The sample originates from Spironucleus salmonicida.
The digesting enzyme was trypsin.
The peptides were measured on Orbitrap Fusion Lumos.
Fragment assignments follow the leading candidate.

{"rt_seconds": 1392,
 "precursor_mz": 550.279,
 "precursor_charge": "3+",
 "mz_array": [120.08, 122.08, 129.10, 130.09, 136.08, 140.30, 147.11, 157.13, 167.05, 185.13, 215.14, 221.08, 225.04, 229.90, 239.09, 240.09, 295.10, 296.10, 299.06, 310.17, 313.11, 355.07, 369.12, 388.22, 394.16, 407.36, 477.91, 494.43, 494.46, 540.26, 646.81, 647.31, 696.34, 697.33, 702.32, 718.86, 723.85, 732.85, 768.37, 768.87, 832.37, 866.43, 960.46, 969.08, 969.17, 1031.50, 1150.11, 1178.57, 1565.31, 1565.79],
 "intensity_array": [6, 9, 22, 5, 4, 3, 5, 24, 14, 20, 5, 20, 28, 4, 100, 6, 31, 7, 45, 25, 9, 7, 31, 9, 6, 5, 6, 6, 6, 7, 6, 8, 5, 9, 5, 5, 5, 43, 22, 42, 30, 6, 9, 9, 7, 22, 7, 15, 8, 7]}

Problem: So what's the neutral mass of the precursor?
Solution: It comes to 1647.815 Da, via (m/z − 1.00728) × 3.

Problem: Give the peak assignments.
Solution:
| m/z | ion |
|---|---|
| 120.08 | imm. F |
| 129.10 | y1-18 |
| 130.09 | y1-17 |
| 136.08 | imm. Y |
| 147.11 | y1 |
| 157.13 | a2 |
| 185.13 | b2 |
| 310.17 | y2 |
| 394.16 | internal YET |
| 540.26 | y4 |
| 646.81 | y10^2+ |
| 647.31 | y10^2+ isotope |
| 697.33 | y11^2+ |
| 723.85 | y12-18^2+ |
| 732.85 | y12^2+ |
| 768.37 | y13^2+ |
| 832.37 | y6 |
| 960.46 | y7 |
| 1031.50 | y8 |
| 1178.57 | y9 |

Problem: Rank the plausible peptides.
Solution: LAATNFAKYETEYK
Reliability: 0.99
Other contenders: none

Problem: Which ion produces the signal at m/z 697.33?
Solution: The ion y11^2+ accounts for m/z 697.33: the last 11 residues (TNFAKYETEYK), charge 2+.

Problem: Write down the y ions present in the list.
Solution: y1, y2, y4, y6, y7, y8, y9, y10, y11, y12 and y13.